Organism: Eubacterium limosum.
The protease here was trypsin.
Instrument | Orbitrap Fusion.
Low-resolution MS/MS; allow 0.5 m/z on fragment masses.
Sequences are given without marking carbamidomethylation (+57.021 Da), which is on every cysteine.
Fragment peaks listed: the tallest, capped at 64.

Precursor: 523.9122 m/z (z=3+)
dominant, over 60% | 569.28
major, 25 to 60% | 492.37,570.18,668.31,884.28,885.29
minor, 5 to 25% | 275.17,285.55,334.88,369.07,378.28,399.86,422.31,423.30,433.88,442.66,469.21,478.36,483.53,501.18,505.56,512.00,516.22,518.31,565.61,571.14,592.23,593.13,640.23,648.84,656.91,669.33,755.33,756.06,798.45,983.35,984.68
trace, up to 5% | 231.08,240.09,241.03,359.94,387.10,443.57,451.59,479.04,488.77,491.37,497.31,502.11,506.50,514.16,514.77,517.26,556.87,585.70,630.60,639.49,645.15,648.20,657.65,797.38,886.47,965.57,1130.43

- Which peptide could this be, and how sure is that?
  {"EQERDDEVFFGAK": 0.99}

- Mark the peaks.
  b2-H2O at 240.09; y3 at 275.17; y5++ at 285.55; y6++ at 334.88; b3-H2O at 369.07; y4 at 422.31; y4 iso1 at 423.30; b7-H2O++ at 442.66; b8-H2O++ at 492.37; b8++ at 501.18; y9++ at 514.16; b9-H2O++ at 565.61; y5 at 569.28; y5 iso1 at 570.18; y10++ at 592.23; b5-H2O at 640.23; y11++ at 656.91; y6 at 668.31; y6 iso1 at 669.33; b6-H2O at 755.33; y7 at 797.38; b7-H2O at 884.28; b7-H2O iso1 at 885.29; b8-H2O at 983.35; b9-H2O at 1130.43